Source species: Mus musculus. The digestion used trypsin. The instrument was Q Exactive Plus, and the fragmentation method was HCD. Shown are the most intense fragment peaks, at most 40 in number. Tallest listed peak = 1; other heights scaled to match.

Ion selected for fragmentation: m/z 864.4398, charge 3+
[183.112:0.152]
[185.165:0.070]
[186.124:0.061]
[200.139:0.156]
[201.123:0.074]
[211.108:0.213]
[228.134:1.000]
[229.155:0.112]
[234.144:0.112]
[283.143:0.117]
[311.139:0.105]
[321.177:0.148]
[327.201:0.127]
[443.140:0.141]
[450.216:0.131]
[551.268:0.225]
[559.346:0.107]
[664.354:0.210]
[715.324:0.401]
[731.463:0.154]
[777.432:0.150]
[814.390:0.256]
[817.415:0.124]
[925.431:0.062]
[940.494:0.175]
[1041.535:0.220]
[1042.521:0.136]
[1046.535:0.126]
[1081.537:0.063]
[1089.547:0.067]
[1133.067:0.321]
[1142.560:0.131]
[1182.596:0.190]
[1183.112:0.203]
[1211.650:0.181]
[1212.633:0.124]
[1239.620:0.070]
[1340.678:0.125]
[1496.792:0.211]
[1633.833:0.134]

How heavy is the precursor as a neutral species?
Result 2590.298 Da; calc: (m/z − 1.00728) × 3.

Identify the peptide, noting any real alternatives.
LNVSSDTIQHGVEGLTYLLTESSK, good, 90%

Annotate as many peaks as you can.
  200.139 a2
  211.108 b2-NH3
  228.134 b2
  234.144 y2
  321.177 y3
  327.201 b3
  450.216 y4
  551.268 y5
  664.354 y6
  777.432 y7
  817.415 y15++
  940.494 y8
  1041.535 y9
  1089.547 y20++
  1133.067 y21++
  1182.596 y22++
  1211.650 y11
  1239.620 y23++
  1340.678 y12
  1496.792 y14
  1633.833 y15